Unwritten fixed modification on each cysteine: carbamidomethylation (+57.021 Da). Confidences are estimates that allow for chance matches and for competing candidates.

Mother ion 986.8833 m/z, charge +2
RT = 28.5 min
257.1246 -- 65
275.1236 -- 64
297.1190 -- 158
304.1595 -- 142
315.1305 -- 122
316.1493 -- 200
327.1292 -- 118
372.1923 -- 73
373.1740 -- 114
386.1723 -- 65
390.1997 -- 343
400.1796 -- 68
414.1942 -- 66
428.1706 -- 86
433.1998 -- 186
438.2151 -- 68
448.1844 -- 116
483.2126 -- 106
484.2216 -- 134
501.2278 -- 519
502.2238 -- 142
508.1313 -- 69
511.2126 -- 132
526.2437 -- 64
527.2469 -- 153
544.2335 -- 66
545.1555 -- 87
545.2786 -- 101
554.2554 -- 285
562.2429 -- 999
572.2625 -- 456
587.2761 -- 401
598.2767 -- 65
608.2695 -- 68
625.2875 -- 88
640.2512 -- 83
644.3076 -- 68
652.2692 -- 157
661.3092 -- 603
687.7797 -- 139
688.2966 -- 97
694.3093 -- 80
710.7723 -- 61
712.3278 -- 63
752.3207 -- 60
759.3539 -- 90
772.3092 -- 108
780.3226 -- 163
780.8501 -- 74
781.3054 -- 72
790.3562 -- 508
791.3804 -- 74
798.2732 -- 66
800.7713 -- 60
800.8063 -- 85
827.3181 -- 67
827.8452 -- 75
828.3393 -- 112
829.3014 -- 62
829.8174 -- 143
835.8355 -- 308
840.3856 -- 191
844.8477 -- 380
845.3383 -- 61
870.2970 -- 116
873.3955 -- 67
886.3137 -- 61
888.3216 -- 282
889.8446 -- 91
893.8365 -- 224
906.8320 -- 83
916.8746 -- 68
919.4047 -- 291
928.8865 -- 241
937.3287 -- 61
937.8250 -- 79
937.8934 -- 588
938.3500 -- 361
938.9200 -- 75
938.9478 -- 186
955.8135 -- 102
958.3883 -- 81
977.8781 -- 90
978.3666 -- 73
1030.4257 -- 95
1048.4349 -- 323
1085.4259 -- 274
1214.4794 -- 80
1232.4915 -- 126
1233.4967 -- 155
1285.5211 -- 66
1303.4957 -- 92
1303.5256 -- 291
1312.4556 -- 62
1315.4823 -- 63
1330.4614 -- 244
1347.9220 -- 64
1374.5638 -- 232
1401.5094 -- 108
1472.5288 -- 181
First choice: SVEGQAAS(ph)DEEEVEEER, probability 99%
Elemental formula: C74H118N21O40P
Precursor mass error: -3.1 ppm
Intensity explained: 58%
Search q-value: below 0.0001
Species: Homo sapiens
Observed mass: 1971.752 Da
Order taken from the database: S1-V2, S8-D9, E16-R17
Explained peaks: 257.12 GQA internal | 297.12 EGQ-H2O internal | 304.16 y2 | 315.13 EGQ internal | 316.15 b3 | 373.17 b4 | 414.19 VEGQ internal | 433.20 y3 | 483.21 b5-H2O | 501.23 b5 | 544.23 y4-H2O | 554.26 b6-H2O | 562.24 y4 | 572.26 b6 | 625.29 b7-H2O | 652.27 y11-H3PO4++ | 661.31 y5 | 687.78 y12-H3PO4++ | 712.33 b8-H3PO4 | 780.32 y14-H3PO4++ | 790.36 y6 | 800.81 y13++ | 829.30 y14++ | 844.85 y15-H3PO4++ | 893.84 y15++ | 919.40 y7 | 937.89 prec-H3PO4++ | 977.88 prec-H2O++ | 978.37 prec-NH3++ | 1030.43 y8-H2O | 1048.43 y8 | 1085.43 b11-H3PO4 | 1214.48 b12-H3PO4 | 1232.49 y10-H3PO4 | 1233.50 y10-H3PO4 13C | 1303.53 y11-H3PO4 | 1312.46 b12 | 1330.46 y10 | 1374.56 y12-H3PO4 | 1401.51 y11 | 1472.53 y12

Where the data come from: Origin (species): Homo sapiens. Proteins were proteolysed with trypsin. Acquisition was done on autoflex.